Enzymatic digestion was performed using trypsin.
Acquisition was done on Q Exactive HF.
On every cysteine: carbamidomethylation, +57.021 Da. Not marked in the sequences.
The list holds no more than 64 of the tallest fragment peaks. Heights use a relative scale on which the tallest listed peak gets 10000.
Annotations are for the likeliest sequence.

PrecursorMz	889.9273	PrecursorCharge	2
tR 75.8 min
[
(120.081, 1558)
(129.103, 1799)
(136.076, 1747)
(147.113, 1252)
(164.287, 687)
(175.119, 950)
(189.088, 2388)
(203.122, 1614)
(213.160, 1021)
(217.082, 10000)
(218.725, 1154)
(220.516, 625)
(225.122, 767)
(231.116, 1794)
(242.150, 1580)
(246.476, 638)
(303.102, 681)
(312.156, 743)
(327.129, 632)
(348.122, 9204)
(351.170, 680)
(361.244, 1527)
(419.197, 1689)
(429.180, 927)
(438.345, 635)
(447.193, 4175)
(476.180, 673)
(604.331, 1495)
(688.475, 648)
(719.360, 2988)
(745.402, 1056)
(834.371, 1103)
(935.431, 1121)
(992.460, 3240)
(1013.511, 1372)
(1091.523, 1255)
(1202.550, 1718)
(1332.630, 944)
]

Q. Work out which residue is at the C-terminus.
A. Lysine, written K.

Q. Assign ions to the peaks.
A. 217.082 b2, 348.122 b3, 447.193 b4, 992.460 y9, 719.360 y6, 189.088 a2, 129.103 y1-H2O, 231.116 internal MV, 1202.550 y11-NH3, 419.197 a4, 203.122 internal MV-CO, 242.150 internal IQ, 361.244 y3, 604.331 y5, 1091.523 y10, 147.113 y1, 935.431 y8, 213.160 internal VI, 429.180 b4-H2O

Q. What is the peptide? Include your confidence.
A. SEMVIQVGTN[+0.9840]DNETIK
Certainty: 98%

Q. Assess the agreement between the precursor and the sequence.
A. That is an error of -0.2 ppm, since the calculated m/z is 889.9275.